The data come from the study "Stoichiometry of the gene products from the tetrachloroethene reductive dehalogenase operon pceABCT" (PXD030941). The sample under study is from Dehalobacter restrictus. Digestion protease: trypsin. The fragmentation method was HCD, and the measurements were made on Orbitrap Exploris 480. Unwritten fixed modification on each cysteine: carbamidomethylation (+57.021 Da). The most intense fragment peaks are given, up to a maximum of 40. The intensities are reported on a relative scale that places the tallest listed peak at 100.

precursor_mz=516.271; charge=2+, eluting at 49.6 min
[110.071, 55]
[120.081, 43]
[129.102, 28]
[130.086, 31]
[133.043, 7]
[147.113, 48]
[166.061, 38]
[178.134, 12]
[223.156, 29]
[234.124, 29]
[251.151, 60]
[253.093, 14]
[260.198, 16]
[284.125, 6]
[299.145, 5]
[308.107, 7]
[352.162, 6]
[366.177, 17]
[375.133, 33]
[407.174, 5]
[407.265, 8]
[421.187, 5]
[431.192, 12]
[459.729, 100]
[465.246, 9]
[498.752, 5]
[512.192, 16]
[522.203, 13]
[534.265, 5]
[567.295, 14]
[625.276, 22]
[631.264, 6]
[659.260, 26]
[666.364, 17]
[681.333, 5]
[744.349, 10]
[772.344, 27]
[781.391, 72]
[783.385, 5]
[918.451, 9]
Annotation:
147.113,y1
260.198,y2
407.265,y3
567.295,y4
666.364,y5
781.391,y6
918.451,y7
459.729,y7^2
251.151,b2
366.177,b3
465.246,b4
625.276,b5
772.344,b6
129.102,y1-H2O
130.086,y1-NH3
223.156,a2
744.349,a6
253.093,HD internal
308.107,CF internal
352.162,HDV internal
375.133,DVC internal
407.174,VCF internal
512.192,HDVC internal
522.203,DVCF internal
110.071,H immonium
120.081,F immonium
133.043,C(cam) immonium
Putative peptide: LHDVCFIK (confident, 99%)
Calculated monoisotopic mass: 1030.5270 Da
Source protein: Cupin domain-containing protein (GQ588_08050, A0A857DKB2)
Taxon: Dehalobacter restrictus
Neutral mass: 1030.527 Da